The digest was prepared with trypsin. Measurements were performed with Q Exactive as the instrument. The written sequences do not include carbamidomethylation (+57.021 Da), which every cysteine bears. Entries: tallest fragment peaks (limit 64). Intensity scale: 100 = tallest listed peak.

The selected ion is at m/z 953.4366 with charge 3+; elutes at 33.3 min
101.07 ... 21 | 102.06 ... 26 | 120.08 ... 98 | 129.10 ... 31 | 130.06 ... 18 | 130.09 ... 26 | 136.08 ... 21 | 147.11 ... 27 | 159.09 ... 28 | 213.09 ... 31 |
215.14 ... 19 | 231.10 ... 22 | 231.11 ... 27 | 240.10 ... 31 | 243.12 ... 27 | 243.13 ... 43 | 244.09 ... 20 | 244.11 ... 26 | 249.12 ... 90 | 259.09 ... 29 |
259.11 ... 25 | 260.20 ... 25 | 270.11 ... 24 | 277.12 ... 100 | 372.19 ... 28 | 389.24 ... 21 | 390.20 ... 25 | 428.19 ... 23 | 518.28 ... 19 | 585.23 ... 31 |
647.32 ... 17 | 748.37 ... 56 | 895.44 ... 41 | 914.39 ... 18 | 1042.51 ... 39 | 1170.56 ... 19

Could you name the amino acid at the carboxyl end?
Lysine, i.e. K.

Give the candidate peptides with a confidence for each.
- EFLEPDGWETLDQQQFFTEEELK: very strong, 99%

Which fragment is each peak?
101.07  imm(Q)
102.06  a1+
120.08  imm(F)
129.10  y1-H2O+
130.09  y1-NH3+
147.11  y1+
159.09  imm(W)
213.09  int PD
215.14  int TL
231.10  int ET
243.13  int LE
244.09  int DQ
244.11  int GW
249.12  a2+
259.09  int EE
259.11  b2-H2O+
260.20  y2+
270.11  int PDG
277.12  b2+
372.19  b3-H2O+
389.24  y3+
390.20  b3+
518.28  y4+
585.23  int PDGWE
647.32  y5+
748.37  y6+
895.44  y7+
1042.51  y8+
1170.56  y9+

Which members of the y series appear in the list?
y1, y2, y3, y4, y5, y6, y7, y8 and y9.